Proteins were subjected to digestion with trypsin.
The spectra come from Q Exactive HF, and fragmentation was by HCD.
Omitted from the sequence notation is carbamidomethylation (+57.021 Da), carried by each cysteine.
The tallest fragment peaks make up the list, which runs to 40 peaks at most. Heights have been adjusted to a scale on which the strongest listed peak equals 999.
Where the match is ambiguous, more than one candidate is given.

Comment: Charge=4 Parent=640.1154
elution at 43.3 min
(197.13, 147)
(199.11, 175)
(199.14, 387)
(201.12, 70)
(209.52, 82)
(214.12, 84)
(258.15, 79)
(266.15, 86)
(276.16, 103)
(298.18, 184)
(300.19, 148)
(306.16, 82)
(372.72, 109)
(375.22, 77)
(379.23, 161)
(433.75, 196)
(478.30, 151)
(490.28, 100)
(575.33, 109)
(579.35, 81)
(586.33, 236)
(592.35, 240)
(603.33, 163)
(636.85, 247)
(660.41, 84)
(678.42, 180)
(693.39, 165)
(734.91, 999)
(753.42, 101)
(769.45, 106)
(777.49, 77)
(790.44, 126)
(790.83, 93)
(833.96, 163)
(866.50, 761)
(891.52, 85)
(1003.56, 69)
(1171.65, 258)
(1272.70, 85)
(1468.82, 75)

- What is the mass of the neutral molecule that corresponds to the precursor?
  Using (m/z − 1.00728) × 4, the mass is 2556.432 Da.

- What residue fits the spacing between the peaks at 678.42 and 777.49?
  A difference of 99.07 is observed; it matches valine (V), residue mass 99.07.

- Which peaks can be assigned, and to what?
  276.16: y2+ | 375.22: y3+ | 769.45: y7+ | 866.50: y8+ | 433.75: y8++ | 1003.56: y9+ | 1171.65: y11+ | 586.33: y11++ | 1272.70: y12+ | 636.85: y12++ | 1468.82: y14+ | 734.91: y14++ | 490.28: y14+++ | 833.96: y16++ | 753.42: y22+++ | 199.14: b2+ | 300.19: b3+ | 678.42: b7+ | 777.49: b8+ | 891.52: b9+ | 258.15: y2-H2O+ | 379.23: b4-H2O+ | 660.41: b7-H2O+ | 197.13: int. PV | 199.11: int. TP | 201.12: int. VT | 214.12: int. VN | 266.15: int. PPA | 298.18: int. VTP | 306.16: int. PAH | 478.30: int. PPAIV | 592.35: int. PPAIVN | 603.33: int. PVTPAH

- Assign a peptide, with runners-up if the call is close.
  1) VVTPPAIVNPTPVTPAHPPTPVVEK (confidence 0.99)

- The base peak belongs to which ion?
  The ion observed at m/z 734.91 is y14++. It represents the last 14 residues (PVTPAHPPTPVVEK), charge 2+.

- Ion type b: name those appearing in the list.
  b2, b3, b7, b8 and b9.

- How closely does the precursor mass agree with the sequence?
  The calculated m/z comes out at 640.1152, for an error of +0.4 ppm.